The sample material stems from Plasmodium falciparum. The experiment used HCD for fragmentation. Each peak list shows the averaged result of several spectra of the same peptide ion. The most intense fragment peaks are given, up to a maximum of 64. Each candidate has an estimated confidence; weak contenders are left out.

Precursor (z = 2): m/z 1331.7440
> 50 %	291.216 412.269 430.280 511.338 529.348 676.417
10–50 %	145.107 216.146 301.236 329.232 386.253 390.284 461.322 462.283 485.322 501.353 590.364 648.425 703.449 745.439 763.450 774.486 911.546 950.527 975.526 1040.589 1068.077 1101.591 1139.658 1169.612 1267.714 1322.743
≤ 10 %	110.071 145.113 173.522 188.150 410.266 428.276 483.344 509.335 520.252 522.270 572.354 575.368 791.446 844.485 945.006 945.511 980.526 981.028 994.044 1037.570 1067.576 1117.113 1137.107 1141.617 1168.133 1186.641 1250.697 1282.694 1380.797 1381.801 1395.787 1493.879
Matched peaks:
291.216 → y1
390.284 → y2
461.322 → y3
590.364 → y4
703.449 → y5
774.486 → y6
911.546 → y7
1040.589 → y8
1139.658 → y9
1267.714 → y10
1380.797 → y11
1493.879 → y12
844.485 → y14++
950.527 → y16++
994.044 → y17++
1067.576 → y18++
1117.113 → y19++
216.146 → b1
329.232 → b2
430.280 → b3
529.348 → b4
676.417 → b5
763.450 → b6
975.526 → b8
1169.612 → b10
1282.694 → b11
1395.787 → b12
945.006 → b16++
980.526 → b17++
1101.591 → b19++
1137.107 → b20++
1186.641 → b21++
572.354 → y4-H2O
1250.697 → y10-NH3
412.269 → b3-H2O
511.338 → b4-H2O
745.439 → b6-H2O
188.150 → a1
301.236 → a2
501.353 → a4
648.425 → a5
1141.617 → a10
1322.743 → p-H2O++
520.252 → internal PDGHL
110.071 → imm H
145.107 → cleaved tag
945.511 → b16++ iso1
981.028 → b17++ iso1
1068.077 → y18++ iso1
1381.801 → y11 iso1
Putative IDs:
1) [iTRAQ4plex]-AITVFSPDGHLLQVEHALEAVK[iTRAQ4plex] [99%]
PTMs: an iTRAQ 4-plex tag on the N-terminus and an iTRAQ 4-plex tag on K22 | Theoretical neutral mass: 2661.4734 Da